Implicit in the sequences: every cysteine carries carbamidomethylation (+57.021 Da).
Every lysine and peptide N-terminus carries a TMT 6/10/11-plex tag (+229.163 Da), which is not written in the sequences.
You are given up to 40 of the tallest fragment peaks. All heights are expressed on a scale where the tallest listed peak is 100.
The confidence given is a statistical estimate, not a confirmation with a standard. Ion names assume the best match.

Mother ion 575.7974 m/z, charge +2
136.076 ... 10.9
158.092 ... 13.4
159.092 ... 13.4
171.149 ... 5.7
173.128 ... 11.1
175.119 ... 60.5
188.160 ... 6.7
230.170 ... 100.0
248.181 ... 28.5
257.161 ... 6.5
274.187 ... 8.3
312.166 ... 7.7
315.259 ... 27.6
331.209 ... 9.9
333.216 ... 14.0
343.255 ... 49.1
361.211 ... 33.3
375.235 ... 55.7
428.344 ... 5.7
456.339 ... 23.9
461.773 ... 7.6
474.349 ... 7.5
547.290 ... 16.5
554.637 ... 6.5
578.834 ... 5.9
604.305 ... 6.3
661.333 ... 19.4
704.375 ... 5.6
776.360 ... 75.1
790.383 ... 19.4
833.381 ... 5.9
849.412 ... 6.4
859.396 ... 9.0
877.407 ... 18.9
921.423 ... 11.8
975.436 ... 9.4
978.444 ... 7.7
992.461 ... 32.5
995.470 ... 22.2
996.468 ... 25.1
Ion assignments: 175.119: y1 +R, 274.187: y2 +V, 375.235: y3 +T, 604.305: y5 +ND, 790.383: y6 +W, 361.211: b1 +M, 547.290: b2 +W, 661.333: b3 +N, 776.360: b4 +D, 877.407: b5 +T, 158.092: y1-NH3, 257.161: y2-NH3, 859.396: b5-H2O, 333.216: a1, 849.412: a5, 159.092: imm W, 230.170: tag ion
Candidate: MWNDTVR
Estimated confidence: 99%
Mods: only the fixed ones
Molecular formula: C47[13C]4H80N13[15N]O14S
Calculated mass: 1149.5804 Da
Error: -0.1 ppm
Bond coverage: 6 of 6
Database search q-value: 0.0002
Observed mass: 1149.580 Da

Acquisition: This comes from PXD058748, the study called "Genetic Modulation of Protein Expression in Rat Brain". Sampled organism(s): Rattus norvegicus. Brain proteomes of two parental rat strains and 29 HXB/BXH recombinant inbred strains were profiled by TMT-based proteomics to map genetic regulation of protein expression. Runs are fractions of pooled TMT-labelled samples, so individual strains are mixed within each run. The sample: material: whole brain. The peptides result from digestion with trypsin. Acquisition: HCD on Orbitrap Fusion.